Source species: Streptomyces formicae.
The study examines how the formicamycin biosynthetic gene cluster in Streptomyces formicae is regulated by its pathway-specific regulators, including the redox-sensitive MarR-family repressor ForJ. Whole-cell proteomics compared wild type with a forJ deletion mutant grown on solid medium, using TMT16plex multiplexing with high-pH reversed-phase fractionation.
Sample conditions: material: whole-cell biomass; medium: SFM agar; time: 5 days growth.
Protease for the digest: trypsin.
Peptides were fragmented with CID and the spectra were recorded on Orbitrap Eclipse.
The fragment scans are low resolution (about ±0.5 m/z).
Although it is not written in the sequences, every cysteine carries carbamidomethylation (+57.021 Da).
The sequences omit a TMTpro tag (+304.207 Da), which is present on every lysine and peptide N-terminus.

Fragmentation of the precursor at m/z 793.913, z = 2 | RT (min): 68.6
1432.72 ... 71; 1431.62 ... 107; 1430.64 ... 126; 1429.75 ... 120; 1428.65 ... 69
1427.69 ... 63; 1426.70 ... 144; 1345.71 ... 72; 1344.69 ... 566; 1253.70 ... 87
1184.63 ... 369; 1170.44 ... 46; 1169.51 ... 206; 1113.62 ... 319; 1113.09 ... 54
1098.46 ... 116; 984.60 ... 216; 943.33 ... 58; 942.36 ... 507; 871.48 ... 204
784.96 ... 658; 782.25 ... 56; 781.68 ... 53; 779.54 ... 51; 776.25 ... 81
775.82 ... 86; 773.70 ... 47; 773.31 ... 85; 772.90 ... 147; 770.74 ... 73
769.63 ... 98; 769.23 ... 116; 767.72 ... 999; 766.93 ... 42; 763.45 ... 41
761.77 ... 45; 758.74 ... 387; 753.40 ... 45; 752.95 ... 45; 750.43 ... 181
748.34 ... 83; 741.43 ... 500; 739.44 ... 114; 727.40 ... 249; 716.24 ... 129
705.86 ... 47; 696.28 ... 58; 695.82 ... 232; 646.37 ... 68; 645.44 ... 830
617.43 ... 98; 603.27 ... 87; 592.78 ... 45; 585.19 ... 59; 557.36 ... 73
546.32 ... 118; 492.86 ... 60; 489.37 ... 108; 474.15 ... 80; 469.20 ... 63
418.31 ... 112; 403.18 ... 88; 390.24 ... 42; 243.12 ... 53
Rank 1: LAGVPEIEACHS
Confidence in the match: near certain, 99%
Formula: C62[13C]7H112N16[15N]2O22S; Calculated monoisotopic mass: 1585.8095 Da; Matched intensity: 55%; Bond coverage: 10 of 11; Observed mass: 1585.811 Da
Peak labels:
y2	243.12
a1	390.24
y3	403.18
b1	418.31
y4	474.15
b2	489.37
b3	546.32
y5	603.27
a4	617.43
b4	645.44
b4 13C	646.37
y6	716.24
b11++	741.43
prec-H2O++	784.96
b6	871.48
y8	942.36
y8 13C	943.33
b7	984.60
y10	1098.46
b8	1113.62
y11	1169.51
y11 13C	1170.44
b9	1184.63
b10	1344.69
b10 13C	1345.71